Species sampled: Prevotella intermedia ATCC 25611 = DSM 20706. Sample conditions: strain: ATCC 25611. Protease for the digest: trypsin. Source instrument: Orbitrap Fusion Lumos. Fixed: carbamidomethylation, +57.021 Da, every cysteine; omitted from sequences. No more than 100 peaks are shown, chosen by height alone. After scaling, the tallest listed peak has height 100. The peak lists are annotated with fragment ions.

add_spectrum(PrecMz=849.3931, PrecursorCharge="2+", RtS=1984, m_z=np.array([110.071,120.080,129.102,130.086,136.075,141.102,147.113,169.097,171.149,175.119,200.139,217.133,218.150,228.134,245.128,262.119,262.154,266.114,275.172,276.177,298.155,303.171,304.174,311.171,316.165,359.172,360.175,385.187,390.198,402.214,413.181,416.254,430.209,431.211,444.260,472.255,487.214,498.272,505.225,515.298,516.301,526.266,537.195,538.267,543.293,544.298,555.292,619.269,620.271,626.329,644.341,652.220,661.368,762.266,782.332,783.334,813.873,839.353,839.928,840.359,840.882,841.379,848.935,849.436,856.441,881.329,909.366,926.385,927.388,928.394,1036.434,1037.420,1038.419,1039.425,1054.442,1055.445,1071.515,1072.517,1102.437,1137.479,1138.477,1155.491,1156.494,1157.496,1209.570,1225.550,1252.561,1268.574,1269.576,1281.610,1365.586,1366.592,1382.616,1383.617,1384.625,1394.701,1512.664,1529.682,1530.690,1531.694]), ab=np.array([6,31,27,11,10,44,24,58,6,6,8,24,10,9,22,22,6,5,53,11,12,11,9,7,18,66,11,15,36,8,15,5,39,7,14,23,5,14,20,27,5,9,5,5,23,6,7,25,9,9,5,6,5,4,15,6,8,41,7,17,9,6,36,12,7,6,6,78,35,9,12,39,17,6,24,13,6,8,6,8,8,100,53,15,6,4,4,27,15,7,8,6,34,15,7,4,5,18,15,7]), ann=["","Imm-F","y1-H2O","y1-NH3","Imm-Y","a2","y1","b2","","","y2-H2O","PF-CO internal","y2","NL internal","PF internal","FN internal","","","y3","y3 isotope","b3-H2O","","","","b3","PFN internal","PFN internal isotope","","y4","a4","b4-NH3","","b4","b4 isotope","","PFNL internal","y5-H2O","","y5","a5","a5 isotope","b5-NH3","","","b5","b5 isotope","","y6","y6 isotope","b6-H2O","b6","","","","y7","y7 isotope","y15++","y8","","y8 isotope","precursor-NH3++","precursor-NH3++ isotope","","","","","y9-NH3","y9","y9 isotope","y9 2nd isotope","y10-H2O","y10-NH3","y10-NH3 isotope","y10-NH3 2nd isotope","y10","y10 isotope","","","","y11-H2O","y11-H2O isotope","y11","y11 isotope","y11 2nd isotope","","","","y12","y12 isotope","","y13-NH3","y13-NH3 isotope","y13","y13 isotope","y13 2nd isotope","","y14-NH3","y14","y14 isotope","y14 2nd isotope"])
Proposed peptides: {"APFNLTQSGYNDN(+0.98)GAK": "near certain, 99%"}
Mods: deamidation on N13 | Calculated mass: 1696.7693 Da | Precursor mass error: +1.4 ppm | Share of listed intensity explained: 85% | Cleavages seen: 15 of 15 | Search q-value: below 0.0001 | Neutral mass: 1696.772 Da